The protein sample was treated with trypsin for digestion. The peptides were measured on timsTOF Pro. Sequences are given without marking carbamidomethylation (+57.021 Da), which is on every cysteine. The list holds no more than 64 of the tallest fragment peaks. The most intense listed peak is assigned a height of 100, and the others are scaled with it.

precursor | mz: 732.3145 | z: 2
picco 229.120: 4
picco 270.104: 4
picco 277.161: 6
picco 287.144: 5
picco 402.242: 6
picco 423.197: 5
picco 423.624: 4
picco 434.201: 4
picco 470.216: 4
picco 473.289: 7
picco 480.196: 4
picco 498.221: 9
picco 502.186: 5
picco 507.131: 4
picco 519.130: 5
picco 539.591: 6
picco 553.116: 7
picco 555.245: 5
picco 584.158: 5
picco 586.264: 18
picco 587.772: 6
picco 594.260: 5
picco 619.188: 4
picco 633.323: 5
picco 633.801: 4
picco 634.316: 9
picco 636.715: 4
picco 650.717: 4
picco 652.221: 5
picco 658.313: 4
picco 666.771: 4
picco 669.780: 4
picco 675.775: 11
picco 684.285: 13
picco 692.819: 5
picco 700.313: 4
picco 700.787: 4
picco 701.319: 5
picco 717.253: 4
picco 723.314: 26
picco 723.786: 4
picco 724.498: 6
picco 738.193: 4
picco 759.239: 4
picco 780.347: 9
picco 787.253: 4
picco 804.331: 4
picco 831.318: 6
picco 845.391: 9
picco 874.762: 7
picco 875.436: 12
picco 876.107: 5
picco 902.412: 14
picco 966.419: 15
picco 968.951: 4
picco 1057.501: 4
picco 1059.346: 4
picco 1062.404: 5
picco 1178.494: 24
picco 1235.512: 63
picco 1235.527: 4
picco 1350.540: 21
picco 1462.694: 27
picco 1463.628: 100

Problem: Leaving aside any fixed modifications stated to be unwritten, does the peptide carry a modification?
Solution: Yes - oxidation on M8.

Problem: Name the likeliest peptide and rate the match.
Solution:
  IDGPDGEM(ox)CAQVR (confidence 99%)

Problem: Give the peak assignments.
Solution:
* 1463.628 = precursor
* 1235.512 = y11
* 723.314 = precursor-H2O^2
* 1178.494 = y10
* 1350.540 = y12
* 966.419 = y8
* 902.412 = y8-CH4SO
* 684.285 = b7
* 675.775 = y12^2
* 498.221 = b5
* 845.391 = y7-CH4SO
* 780.347 = y6
* 473.289 = y4
* 831.318 = b8
* 402.242 = y3
* 633.323 = y5
* 555.245 = b6
* 1062.404 = b10
* 666.771 = y12-H2O^2
* 229.120 = b2

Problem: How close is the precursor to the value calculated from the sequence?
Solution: Against the calculated m/z of 732.3163, the error is -2.5 ppm.

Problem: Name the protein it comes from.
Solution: Thioesterase (CCNA_02592, A0A0H3CAX7), residues 99 to 111.

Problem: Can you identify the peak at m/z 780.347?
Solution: What appears at m/z 780.347 is y6, namely the last 6 residues (MCAQVR), charge 1+.

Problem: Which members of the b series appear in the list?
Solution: b2, b5, b6, b7, b8 and b10.